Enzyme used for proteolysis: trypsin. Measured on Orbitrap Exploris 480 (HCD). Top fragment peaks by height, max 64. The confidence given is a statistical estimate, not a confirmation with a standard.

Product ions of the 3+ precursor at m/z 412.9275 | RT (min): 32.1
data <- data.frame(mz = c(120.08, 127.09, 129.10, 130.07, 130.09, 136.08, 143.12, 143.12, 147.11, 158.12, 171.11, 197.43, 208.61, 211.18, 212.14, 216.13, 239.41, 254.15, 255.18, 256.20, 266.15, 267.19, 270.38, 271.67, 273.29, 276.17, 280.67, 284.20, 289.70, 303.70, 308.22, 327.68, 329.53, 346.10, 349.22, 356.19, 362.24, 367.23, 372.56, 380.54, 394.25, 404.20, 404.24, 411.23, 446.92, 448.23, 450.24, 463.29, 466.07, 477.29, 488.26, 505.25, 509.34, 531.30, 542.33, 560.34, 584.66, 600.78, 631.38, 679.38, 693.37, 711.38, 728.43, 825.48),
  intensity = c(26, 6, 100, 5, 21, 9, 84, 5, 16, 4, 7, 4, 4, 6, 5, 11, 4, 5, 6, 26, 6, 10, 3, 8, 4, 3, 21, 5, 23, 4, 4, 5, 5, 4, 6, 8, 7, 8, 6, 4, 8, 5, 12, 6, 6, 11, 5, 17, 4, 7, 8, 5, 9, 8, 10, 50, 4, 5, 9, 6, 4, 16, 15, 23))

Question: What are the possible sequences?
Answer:
1. [Carbamidomethyl]-LIKPPAPTSKK [85%]

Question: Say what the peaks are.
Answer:
mz,ion
147.11,y(1)
362.24,y(3)
463.29,y(4)
560.34,y(5)
280.67,y(5)^2
631.38,y(6)
728.43,y(7)
825.48,y(8)
477.29,y(9)^2
171.11,b(1)
284.20,b(2)
509.34,b(4)
255.18,b(4)^2
303.70,b(5)^2
129.10,y(1)-18
130.09,y(1)-17
542.33,y(5)-18
271.67,y(5)-18^2
404.24,y(8)-18^2
143.12,a(1)
256.20,a(2)
216.13,int. SK
266.15,int. PPA
394.25,int. KPPA

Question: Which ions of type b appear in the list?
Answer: b1, b2, b4 and b5.

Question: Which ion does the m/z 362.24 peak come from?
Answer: m/z: 362.24 | Ion: y(3) | Description: the last 3 residues (SKK), charge 1+